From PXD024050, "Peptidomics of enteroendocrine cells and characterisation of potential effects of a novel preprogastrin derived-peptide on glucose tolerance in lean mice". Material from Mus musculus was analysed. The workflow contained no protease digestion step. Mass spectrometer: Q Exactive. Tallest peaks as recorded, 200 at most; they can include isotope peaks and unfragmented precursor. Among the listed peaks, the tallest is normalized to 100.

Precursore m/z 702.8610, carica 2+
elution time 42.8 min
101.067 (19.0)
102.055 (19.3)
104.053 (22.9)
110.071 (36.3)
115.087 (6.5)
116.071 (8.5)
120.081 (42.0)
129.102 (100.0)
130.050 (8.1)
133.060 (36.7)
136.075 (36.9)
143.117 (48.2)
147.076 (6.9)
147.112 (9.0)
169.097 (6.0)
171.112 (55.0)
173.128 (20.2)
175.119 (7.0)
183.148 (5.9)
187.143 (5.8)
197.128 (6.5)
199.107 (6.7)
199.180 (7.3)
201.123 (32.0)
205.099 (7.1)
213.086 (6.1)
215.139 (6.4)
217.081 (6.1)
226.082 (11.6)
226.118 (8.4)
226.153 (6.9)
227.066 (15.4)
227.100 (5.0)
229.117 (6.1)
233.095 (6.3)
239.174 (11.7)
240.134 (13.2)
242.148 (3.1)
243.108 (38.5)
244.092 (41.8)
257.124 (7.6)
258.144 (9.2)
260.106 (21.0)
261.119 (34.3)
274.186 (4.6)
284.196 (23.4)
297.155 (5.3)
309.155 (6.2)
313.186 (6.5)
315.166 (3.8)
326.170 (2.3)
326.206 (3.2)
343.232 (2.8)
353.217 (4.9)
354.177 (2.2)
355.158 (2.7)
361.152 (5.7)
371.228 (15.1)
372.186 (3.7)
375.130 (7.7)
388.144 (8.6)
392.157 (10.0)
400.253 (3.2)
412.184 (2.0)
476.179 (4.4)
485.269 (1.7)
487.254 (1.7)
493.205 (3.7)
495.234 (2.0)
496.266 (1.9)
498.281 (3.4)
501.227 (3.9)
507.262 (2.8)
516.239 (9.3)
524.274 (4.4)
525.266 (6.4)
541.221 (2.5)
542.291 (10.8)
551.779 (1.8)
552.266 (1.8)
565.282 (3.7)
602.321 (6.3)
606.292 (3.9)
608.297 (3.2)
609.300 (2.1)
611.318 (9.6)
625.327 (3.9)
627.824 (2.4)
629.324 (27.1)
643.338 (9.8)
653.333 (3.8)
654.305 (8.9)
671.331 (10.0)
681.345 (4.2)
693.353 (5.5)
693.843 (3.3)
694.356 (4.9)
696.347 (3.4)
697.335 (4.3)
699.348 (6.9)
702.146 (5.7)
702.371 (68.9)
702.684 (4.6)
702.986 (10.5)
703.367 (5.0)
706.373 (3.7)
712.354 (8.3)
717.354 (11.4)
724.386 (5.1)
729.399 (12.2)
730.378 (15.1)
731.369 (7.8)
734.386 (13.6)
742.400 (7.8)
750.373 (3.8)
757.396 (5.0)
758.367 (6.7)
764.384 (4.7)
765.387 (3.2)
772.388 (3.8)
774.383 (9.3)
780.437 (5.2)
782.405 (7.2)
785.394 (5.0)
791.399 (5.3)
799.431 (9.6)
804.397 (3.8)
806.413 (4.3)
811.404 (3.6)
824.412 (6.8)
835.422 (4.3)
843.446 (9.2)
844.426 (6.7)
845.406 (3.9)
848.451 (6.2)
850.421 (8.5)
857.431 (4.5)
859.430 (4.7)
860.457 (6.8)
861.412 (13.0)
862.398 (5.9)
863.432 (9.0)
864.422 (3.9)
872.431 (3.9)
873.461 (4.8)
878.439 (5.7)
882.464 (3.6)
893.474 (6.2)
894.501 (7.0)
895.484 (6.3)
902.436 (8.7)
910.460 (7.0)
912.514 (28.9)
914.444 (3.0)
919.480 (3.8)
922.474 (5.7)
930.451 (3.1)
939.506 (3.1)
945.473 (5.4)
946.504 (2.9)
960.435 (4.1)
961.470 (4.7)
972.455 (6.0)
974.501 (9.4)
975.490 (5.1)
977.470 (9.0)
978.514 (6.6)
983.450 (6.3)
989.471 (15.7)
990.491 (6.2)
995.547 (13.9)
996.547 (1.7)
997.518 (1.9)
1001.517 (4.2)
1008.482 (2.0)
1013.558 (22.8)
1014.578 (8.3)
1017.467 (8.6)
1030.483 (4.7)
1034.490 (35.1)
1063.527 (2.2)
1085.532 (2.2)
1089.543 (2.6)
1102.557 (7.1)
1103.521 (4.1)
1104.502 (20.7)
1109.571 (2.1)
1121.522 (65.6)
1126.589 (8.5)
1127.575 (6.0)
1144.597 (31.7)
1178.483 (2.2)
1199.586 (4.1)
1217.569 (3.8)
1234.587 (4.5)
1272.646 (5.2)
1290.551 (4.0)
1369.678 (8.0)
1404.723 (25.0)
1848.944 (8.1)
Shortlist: {"GLLSGNEKITMQN": "99%"}
Elemental formula: C58H101N17O21S
Error: -0.3 ppm
Residues the ladder does not order: G1-L2
Peaks accounted for:
mz,ion
1121.522,y10
171.112,b2
143.117,a2
244.092,y2-NH3
243.108,y2-H2O
133.060,y1
1034.490,y9
261.119,y2
201.123,internal LS
1144.597,b11
912.514,b9
284.196,b3
104.053,imm(M)
1013.558,b10
260.106,internal MQ
1104.502,y10-NH3
173.128,internal LS-CO
102.055,imm(E)
371.228,b4
995.547,b10-H2O
734.386,y6
240.134,internal EK-H2O
717.354,y6-NH3
542.291,b6
671.331,b7
392.157,y3
643.338,a7
799.431,b8
258.144,internal EK
977.470,y8
863.432,y7
654.305,b7-NH3
1017.467,y9-NH3
388.144,internal SGNE
1126.589,b11-H2O
375.130,y3-NH3
782.405,b8-NH3
205.099,internal TM-CO
894.501,b9-H2O
197.128,internal IT-H2O
215.139,internal IT
525.266,b6-NH3
233.095,internal TM
895.484,b9-NH3
1127.575,b11-NH3
187.143,internal IT-CO
361.152,internal TMQ
1272.646,b12
353.217,b4-H2O
476.179,y4-NH3
960.435,y8-NH3
1103.521,y10-H2O
606.292,y5
1217.569,y11-NH3
493.205,y4
372.186,internal NEK
498.281,b10-H2O++
343.232,a4
627.824,b12-H2O++
354.177,internal NEK-H2O
552.266,y10-H2O++
485.269,internal NEKI
996.547,b10-H2O 13C